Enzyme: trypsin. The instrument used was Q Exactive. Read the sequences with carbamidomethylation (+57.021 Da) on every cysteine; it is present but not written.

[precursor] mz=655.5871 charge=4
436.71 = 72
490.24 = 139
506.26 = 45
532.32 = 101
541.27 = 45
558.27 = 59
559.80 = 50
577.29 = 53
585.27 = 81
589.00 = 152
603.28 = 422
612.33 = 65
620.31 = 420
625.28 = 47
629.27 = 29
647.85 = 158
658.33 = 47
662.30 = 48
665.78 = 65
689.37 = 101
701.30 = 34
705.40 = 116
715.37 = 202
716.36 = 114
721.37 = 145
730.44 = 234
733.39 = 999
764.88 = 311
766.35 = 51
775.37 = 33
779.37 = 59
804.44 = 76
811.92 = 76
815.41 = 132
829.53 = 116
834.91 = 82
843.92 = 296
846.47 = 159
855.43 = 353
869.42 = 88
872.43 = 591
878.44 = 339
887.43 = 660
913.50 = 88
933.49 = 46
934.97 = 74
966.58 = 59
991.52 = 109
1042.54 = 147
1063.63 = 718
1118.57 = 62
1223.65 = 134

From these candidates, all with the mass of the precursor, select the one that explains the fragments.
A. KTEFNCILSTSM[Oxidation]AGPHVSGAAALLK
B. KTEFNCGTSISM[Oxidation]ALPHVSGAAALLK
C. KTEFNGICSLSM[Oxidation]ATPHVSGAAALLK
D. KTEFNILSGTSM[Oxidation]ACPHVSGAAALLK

Which one? D, KTEFNILSGTSM[Oxidation]ACPHVSGAAALLK.

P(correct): 0.99
Fragment assignments: {"733.39": "b6", "1063.63": "y11", "887.43": "y18 2+", "603.28": "b5-NH3", "620.31": "b5", "855.43": "y18-CH4SO 2+", "878.44": "y18-H2O 2+", "764.88": "y15 2+", "843.92": "y17 2+", "730.44": "y8", "715.37": "b6-H2O", "846.47": "b7", "647.85": "y13 2+", "721.37": "y14 2+", "1223.65": "y12", "815.41": "y16 2+", "829.53": "y9", "716.36": "b6-NH3", "991.52": "y20-H2O 2+", "532.32": "y11 2+", "689.37": "y14-CH4SO 2+", "834.91": "y17-H2O 2+", "811.92": "y17-CH4SO 2+", "934.97": "y19-H2O 2+", "612.33": "y12 2+", "966.58": "y10", "506.26": "b4"}